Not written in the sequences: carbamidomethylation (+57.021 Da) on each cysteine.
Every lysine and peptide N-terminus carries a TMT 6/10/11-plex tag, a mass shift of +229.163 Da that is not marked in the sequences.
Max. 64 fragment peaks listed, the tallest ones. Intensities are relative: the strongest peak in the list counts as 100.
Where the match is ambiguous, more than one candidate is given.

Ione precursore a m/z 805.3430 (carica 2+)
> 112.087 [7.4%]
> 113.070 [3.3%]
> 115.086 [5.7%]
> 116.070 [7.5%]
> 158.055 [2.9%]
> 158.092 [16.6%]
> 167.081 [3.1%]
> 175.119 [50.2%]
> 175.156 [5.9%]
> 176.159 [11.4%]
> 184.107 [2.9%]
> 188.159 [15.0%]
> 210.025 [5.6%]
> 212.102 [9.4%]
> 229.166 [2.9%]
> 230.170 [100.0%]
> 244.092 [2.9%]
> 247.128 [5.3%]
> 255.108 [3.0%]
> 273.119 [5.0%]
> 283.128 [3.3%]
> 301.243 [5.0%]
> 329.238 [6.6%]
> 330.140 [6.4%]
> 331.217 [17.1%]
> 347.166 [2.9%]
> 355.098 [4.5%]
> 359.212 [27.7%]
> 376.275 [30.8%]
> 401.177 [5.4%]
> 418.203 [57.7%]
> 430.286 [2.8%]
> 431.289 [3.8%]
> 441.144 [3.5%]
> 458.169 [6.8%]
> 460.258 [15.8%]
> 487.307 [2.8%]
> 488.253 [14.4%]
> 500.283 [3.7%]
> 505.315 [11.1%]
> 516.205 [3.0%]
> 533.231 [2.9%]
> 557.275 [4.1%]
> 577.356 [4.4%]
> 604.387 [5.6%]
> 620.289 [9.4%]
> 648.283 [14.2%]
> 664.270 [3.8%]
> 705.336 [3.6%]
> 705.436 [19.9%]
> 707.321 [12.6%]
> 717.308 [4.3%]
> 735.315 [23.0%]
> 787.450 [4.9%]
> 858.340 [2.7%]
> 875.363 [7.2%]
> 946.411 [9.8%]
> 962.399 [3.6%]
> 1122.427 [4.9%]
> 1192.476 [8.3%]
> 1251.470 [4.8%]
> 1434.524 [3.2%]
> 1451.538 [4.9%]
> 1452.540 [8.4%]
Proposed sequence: EECSPNMDAGDR
Estimated probability: 99%
PTMs: only the fixed ones; Molecular formula: C59[13C]4H101N18[15N]O26S2; Calculated mass: 1608.6711 Da; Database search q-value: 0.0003; Taxon: Homo sapiens
Peak identities:
mz,ion
175.119,y1
347.166,y3
418.203,y4
533.231,y5
664.270,y6
875.363,y8
962.399,y9
1122.427,y10
1251.470,y11
359.212,b1
488.253,b2
648.283,b3
735.315,b4
946.411,b6
1192.476,b8
158.092,y1-NH3
273.119,y2-NH3
330.140,y3-NH3
401.177,y4-NH3
516.205,y5-NH3
858.340,y8-NH3
717.308,b4-H2O
331.217,a1
460.258,a2
620.289,a3
707.321,a4
184.107,internal PN-CO
212.102,internal PN
244.092,internal DAG
458.169,internal PNMD
112.087,imm. R-NH3
230.170,tag ion

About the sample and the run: Organism: Homo sapiens. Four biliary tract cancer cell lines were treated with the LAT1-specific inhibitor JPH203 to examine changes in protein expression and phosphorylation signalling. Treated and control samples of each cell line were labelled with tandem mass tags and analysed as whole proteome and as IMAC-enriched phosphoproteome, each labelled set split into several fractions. The sample: strain: KKU-213; material: biliary tract cancer cells; extract: whole proteome. The protease here was trypsin. Instrument | Q Exactive.